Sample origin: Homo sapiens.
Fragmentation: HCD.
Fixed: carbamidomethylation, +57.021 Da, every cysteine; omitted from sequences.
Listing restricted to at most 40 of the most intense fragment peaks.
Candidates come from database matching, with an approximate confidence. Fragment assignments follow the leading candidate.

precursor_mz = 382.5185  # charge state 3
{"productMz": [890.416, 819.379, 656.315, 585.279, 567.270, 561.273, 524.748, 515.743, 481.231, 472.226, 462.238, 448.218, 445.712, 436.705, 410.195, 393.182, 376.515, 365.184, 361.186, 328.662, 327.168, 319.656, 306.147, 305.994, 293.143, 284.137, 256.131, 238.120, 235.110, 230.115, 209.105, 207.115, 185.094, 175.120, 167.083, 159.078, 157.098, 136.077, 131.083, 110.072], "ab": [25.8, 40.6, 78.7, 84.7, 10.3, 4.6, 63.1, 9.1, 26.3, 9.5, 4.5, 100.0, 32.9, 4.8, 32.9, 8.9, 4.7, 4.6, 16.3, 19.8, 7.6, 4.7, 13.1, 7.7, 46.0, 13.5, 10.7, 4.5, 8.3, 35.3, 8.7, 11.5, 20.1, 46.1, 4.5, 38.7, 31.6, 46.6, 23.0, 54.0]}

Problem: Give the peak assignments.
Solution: 110.072 is H immonium | 131.083 is internal SA-CO | 136.077 is Y immonium | 157.098 is a(2) | 159.078 is internal SA | 167.083 is b(2)-H2O | 175.120 is y(1) | 185.094 is b(2) | 207.115 is internal AY-CO | 209.105 is internal AH | 230.115 is internal SAA | 235.110 is internal AY | 238.120 is b(3)-H2O | 256.131 is b(3) | 284.137 is y(5)-H2O++ | 293.143 is y(5)++ | 306.147 is internal AAY | 319.656 is y(6)-H2O++ | 327.168 is b(4) | 328.662 is y(6)++ | 361.186 is y(3) | 376.515 is p-H2O+++ | 393.182 is b(8)++ | 410.195 is y(7)++ | 436.705 is y(8)-H2O++ | 445.712 is y(8)++ | 448.218 is y(4) | 472.226 is b(5)-H2O | 481.231 is y(9)++ | 515.743 is y(10)-H2O++ | 524.748 is y(10)++ | 561.273 is b(6) | 567.270 is y(5)-H2O | 585.279 is y(5) | 656.315 is y(6) | 819.379 is y(7) | 890.416 is y(8)

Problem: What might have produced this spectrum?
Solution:
#1 PSAAYAHSADR (secure, 99%)

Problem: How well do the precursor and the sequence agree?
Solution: +6.6 ppm, based on a calculated m/z of 382.5160.

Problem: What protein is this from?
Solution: Alkaline phosphatase, tissue-nonspecific isozyme (ALPL, P05186), residues 174 to 184.

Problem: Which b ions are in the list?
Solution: b2, b3, b4, b6 and b8.